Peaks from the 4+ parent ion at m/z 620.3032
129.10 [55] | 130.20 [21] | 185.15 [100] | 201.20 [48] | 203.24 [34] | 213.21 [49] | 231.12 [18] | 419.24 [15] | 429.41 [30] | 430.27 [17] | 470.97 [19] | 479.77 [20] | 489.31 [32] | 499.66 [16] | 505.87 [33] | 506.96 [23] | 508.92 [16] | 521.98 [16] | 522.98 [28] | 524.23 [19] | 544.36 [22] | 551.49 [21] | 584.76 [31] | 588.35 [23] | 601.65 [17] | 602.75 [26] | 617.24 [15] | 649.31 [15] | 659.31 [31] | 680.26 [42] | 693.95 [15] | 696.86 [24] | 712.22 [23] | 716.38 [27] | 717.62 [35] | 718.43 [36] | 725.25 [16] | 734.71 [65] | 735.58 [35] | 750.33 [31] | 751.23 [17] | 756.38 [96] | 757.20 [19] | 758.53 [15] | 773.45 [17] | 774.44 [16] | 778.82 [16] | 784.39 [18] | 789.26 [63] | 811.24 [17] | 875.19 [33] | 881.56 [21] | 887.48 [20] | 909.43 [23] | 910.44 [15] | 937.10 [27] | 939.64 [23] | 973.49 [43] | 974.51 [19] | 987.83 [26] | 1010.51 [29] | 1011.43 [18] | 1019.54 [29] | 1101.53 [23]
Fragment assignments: y4 544.36; y6 +TA 716.38; y8 +EQ 973.49; y9 +K 1101.53; y9^2 551.49; y12^2 +SFI 725.25; y14^2 +GD 811.24; y15^2 +K 875.19; y16^2 +E 939.64; y17^2 +C[Carbamidomethyl] 1019.54; y17^3 680.26; y19^3 +DI 756.38; y20^3 +V 789.26; b2 +IV 213.21; y1-H2O 129.10; a2 185.15; a8 887.48; y8 13C 974.51
Suggested sequence: IVDIC[Carbamidomethyl]EKGDSFIKEQTASM[Oxidation]YK
Reliability: very high, 99%
Modified residues: carbamidomethylation on C5 and oxidation on M19
Calculated monoisotopic mass: 2477.1818 Da
Precursor error: +0.8 ppm
Backbone bonds with an ion: 11 of 20
Protein match: ERBB-3 BINDING PROTEIN 1 (EBP1, Q96327)
Position in protein: 47-67
Measured neutral mass: 2477.184 Da

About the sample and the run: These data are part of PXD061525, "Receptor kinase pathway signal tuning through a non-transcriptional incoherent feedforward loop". Biological source: Arabidopsis thaliana. Sample conditions: treatment: CLE45 peptide; material: seedlings; dose: 20 nM; time: 2 h treatment; extract: anti-GFP immunoprecipitate, MAKR5 gel band 60-100 kDa. Enzyme: trypsin. The mass spectrometer used for acquisition was Orbitrap Fusion. Fragments were measured at unit resolution, so match them within 0.5 m/z.